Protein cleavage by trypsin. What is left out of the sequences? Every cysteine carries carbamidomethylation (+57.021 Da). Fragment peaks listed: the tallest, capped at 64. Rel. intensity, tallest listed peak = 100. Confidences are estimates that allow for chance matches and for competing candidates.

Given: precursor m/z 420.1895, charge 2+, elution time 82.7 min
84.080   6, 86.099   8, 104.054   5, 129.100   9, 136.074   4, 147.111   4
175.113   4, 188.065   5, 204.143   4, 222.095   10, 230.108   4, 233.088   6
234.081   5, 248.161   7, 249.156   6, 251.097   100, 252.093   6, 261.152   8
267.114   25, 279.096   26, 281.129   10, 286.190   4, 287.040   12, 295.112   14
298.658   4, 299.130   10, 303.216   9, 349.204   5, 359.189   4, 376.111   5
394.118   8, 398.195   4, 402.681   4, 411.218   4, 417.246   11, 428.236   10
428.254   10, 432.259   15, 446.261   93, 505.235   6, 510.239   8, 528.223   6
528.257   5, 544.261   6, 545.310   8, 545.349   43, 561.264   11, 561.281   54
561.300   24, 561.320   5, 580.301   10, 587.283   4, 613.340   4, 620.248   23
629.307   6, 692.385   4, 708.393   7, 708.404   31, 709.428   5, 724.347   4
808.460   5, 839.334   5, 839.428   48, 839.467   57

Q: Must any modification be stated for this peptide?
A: No, none to report.

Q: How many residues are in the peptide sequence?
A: A total of 7 residues.

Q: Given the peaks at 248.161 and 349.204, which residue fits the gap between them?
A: The gap comes to 101.043. The residue that fits is threonine (T), residue mass 101.048.

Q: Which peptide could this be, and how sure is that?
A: {"DYDPTTK": "99%"}

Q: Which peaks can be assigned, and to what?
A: 84.080 [immonium K-NH3], 129.100 [y1-H2O], 136.074 [immonium Y], 147.111 [y1], 248.161 [y2], 251.097 [a2], 279.096 [b2], 349.204 [y3], 376.111 [b3-H2O], 394.118 [b3], 428.254 [y4-H2O], 446.261 [y4], 544.261 [y5-NH3], 561.281 [y5], 724.347 [y6]

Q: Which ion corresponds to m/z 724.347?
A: Ion: y6. m/z: 724.347. Corresponds to the last 6 residues (YDPTTK), charge 1+.

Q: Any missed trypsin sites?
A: No, none.

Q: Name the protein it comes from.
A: Endolytic peptidoglycan transglycosylase RlpA (rlpA, O26091, Helicobacter pylori), residues 45 to 51.